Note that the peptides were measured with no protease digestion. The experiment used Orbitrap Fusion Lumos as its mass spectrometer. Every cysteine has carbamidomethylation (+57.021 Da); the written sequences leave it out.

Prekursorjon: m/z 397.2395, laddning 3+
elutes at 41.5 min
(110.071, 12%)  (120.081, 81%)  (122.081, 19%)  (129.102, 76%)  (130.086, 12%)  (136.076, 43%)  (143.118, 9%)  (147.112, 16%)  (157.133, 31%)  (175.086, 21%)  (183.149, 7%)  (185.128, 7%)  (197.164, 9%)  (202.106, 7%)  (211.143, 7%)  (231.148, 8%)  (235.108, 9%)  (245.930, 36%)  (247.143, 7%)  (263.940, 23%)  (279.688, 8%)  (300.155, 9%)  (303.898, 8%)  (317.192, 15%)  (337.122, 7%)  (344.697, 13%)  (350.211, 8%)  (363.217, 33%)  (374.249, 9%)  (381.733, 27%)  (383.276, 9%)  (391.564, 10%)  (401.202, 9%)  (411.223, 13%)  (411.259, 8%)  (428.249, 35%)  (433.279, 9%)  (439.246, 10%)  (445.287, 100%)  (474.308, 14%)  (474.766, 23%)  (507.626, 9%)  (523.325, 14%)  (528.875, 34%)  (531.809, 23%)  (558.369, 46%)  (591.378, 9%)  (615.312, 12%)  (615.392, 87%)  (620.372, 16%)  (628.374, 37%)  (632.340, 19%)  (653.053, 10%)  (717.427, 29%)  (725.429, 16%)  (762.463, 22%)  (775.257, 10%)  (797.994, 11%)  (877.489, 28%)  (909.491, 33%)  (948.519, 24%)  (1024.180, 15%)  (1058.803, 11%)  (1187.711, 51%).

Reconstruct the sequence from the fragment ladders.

The uncharged mass of the precursor at m/z 397.2395 (3+) is 1188.697 Da.

Reading from the C-terminal end, the y series starts at water plus a proton (19.018):
y1 147.112: +128.094 = K
y3 374.249: +227.137 = tentatively A + R, or L/I + N, or Q + V, order unknown
y4 445.287: +71.038 = A
y5 558.369: +113.082 = L/I
y6 615.392: +57.023 = G
y7 762.463: +147.071 = F
y8 877.489: +115.026 = D
y9 948.519: +71.030 = A
Last y -> MH+ (whole peptide): 241.18 = tentatively K + L/I, order unknown

With a proton (1.007) as the starting point, the b ladder from the N-terminus reads:
b(n) 428.249: +427.242 = a gap (residues unknown)
b(n) 632.340: +204.091 = tentatively F + G, order unknown

Together the steps give (241.18 Da)ADFGLA(227.137 Da)K, with each open stretch written as its mass. Any L could be I.

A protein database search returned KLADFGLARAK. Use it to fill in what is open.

KL accounts for the 241.18 gap (calc. 241.179).
RA accounts for the 227.137 gap (calc. 227.138).
Total: 1188.698 Da calculated, 1188.697 Da from the precursor.

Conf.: almost certain, 99%
Peaks accounted for:
imm F	120.08
y_1-H2O	129.10
y_1-NH3	130.09
y_1	147.11
int. LA-CO	157.13
int. LA	185.13
y_5 2+	279.69
int. LAD	300.16
y_3	374.25
y_7 2+	381.73
precursor-NH3 3+	391.56
b_4-NH3	411.22
b_4	428.25
y_8 2+	439.25
y_4	445.29
y_9 2+	474.77
y_5	558.37
b_6-NH3	615.31
y_6	615.39
b_6	632.34
y_7	762.46
y_8	877.49
y_9	948.52
Likely co-fragmented peptide: KVFVPPFKTK/3 at m/z 397.58, with b_4 474.31, y_4 523.33, y_5 620.37, y_6 717.43